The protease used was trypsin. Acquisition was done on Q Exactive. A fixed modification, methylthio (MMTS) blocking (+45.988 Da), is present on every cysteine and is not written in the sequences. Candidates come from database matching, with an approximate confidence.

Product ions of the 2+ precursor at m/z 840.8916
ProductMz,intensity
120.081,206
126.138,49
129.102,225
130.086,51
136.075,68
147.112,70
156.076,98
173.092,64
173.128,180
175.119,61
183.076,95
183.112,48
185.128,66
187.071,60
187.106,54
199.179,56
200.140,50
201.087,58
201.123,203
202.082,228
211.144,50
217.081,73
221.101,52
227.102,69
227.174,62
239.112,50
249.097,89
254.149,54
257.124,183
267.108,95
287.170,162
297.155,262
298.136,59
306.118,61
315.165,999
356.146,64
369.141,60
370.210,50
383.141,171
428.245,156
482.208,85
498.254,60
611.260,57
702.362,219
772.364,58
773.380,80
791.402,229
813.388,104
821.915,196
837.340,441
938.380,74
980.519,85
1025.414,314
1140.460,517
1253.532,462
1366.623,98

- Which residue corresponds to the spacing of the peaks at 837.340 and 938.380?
  A difference of 101.040 is observed; it matches threonine (T), residue mass 101.048.

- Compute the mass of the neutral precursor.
  The value is 1679.769 Da, the product of (m/z − 1.00728) and 2.

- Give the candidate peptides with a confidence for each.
  #1 NSLLLDSTPEEVSCK (0.99)

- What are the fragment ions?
  129.102 [y(1)-H2O]; 130.086 [y(1)-NH3]; 147.112 [y(1)]; 173.128 [int(SL-CO)]; 183.112 [int(SL-H2O)]; 187.106 [int(VS)]; 199.179 [int(LL-CO)]; 201.123 [int(SL)]; 202.082 [b(2)]; 227.102 [int(PE)]; 227.174 [int(LL)]; 287.170 [a(3)]; 297.155 [b(3)-H2O]; 298.136 [b(3)-NH3]; 315.165 [b(3)]; 356.146 [int(PEE)]; 383.141 [y(3)]; 428.245 [b(4)]; 482.208 [y(4)]; 611.260 [y(5)]; 837.340 [y(7)]; 938.380 [y(8)]; 1025.414 [y(9)]; 1140.460 [y(10)]; 1253.532 [y(11)]; 1366.623 [y(12)]

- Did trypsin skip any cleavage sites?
  None.

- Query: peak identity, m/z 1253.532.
  The ion at m/z 1253.532 is y(11), corresponding to the last 11 residues (LDSTPEEVSCK), charge 1+.

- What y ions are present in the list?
  y1, y3, y4, y5, y7, y8, y9, y10, y11 and y12.

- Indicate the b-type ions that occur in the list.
  b2, b3 and b4.